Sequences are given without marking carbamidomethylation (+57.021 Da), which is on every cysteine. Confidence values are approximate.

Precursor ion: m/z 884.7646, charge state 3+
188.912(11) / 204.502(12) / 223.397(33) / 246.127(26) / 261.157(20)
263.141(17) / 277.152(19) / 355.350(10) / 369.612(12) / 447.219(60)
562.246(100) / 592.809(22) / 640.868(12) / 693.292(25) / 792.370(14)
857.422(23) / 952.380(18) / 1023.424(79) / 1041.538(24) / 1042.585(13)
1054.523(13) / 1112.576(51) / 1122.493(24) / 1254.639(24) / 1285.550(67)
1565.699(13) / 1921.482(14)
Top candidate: ISAGKDPMGLAAAALYVACVMN[+0.9840]GENK - secure, 99%
Chemical formula: C113H186N30O37S3
Calculated mass: 2651.2757 Da
Bond coverage: 13 of 25
From protein: Transcription initiation factor IIB (tfb1, A0A060HC45)
Protein's organism: Nitrososphaera viennensis
Measured neutral mass: 2651.272 Da
Residues the ladder does not order: I1-G9, L10-A11, G23-E24, N25-K26
Ion assignments: 562.246 is y5; 1023.424 is y9; 1285.550 is y11; 447.219 is y4; 1112.576 is b12; 693.292 is y6; 1254.639 is b14; 1041.538 is b11; 1122.493 is y10; 857.422 is b9; 261.157 is y2; 952.380 is y8; 263.141 is internal-YV; 792.370 is y7

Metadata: Sample origin: Nitrososphaera viennensis EN76. Sample details: strain: EN76; material: cells; treatment: copper limitation (TETA chelator); time: 13 days; extract: TRIzol protein extract. Peptides were generated by digestion with trypsin. Data were collected on Q Exactive Plus. Fragments with a clear isotope pattern were recalculated as singly charged ions.